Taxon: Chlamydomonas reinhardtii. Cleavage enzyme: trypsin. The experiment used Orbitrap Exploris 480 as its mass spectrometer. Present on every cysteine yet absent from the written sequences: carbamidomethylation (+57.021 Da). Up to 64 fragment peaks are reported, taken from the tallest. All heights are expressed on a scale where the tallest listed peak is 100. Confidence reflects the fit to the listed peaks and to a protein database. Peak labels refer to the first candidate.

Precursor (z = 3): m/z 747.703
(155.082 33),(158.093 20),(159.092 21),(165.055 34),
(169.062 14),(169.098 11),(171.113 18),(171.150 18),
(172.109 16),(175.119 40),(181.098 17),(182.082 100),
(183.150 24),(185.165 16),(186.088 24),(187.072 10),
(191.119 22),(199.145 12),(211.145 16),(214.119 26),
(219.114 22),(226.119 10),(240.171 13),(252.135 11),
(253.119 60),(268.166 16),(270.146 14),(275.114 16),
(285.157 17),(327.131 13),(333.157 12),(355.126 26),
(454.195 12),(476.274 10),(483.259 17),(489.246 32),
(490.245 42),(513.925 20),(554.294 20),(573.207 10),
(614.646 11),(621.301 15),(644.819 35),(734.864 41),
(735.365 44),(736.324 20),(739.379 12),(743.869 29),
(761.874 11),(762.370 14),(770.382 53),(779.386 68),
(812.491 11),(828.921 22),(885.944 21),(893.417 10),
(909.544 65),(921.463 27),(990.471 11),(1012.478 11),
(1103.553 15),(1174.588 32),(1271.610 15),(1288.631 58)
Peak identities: b2 (155.082), AN-CO internal (158.093), AV internal (171.113), y1 (182.082), PI-CO internal (183.150), AN internal (186.088), AF-CO internal (191.119), PI internal (211.145), VN internal (214.119), AF internal (219.114), a3 (240.171), PTA-H2O internal (252.135), y2 (253.119), b3 (268.166), PTA internal (270.146), AVN internal (285.157), NAF internal (333.157), PTAVN internal (483.259), PTAVNA internal (554.294), b12²⁺ (644.819), b14-H2O²⁺ (734.864), b14-H2O²⁺ isotope (735.365), b14²⁺ (743.869), b15-H2O²⁺ (770.382), b15²⁺ (779.386), b16²⁺ (828.921), b17²⁺ (885.944), b18²⁺ (921.463), b9 (990.471), b10 (1103.553), b11 (1174.588), b12-NH3 (1271.610), b12 (1288.631)
Rank 1: GPIQNLDDHLANPTAVNAFAY
Assignment confidence: 0.99
Chemical formula: C100H149N27O32 | Calculated mass: 2240.0862 Da | Explained intensity: 62% | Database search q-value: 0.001 | Observed mass: 2240.087 Da | Termini: one end was not made by the enzyme | Stretches of unproven order: G1-P2, Q4-H9, P13-T14